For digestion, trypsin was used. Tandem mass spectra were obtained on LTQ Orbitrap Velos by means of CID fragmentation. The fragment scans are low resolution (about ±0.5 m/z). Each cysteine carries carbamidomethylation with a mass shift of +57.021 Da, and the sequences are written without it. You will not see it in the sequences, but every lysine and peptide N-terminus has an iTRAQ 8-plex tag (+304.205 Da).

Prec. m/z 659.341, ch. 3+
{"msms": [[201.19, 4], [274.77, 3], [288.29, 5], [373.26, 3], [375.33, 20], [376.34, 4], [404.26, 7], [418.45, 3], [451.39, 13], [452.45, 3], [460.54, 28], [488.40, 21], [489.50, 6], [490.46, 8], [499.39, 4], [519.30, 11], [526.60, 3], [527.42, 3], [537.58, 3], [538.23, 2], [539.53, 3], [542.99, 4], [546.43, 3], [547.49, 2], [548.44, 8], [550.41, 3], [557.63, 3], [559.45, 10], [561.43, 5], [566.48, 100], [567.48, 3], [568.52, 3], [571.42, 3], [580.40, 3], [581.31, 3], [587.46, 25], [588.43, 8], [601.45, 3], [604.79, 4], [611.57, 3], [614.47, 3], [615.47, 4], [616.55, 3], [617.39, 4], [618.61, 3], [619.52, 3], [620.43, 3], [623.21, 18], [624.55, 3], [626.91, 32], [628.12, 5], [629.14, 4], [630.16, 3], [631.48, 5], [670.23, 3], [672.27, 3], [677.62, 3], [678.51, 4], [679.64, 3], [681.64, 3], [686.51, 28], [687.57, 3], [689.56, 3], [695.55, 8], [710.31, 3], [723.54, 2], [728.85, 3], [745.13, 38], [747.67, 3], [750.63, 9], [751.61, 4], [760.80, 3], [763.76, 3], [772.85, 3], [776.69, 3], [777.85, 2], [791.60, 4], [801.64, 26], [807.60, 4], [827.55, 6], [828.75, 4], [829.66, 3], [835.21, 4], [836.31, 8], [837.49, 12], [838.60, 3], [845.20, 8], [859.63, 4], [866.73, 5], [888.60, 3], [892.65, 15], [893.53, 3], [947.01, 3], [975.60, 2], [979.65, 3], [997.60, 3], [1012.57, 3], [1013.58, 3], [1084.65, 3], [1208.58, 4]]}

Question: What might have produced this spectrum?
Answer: VDEPFSCSYVLSIR, 0.99

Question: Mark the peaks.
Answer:
288.29  y2
375.33  y3
404.26  b1
488.40  y4
489.50  y4 isotope
519.30  b2
587.46  y5
588.43  y5 isotope
686.51  b9-H2O++
695.55  b9++
745.13  b10++
750.63  y6
751.61  y6 isotope
801.64  b11++
836.31  b12-H2O++
837.49  y7
838.60  y7 isotope
892.65  b5 or b13-H2O++
997.60  y8
1084.65  y9

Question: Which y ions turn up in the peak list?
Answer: y2, y3, y4, y5, y6, y7, y8 and y9.

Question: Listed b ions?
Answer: b1, b2, b9, b10 and b11.

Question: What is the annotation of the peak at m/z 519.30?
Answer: The ion b2 gives the peak at m/z 519.30; it corresponds to the first 2 residues (VD), charge 1+.

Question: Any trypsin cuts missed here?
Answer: No.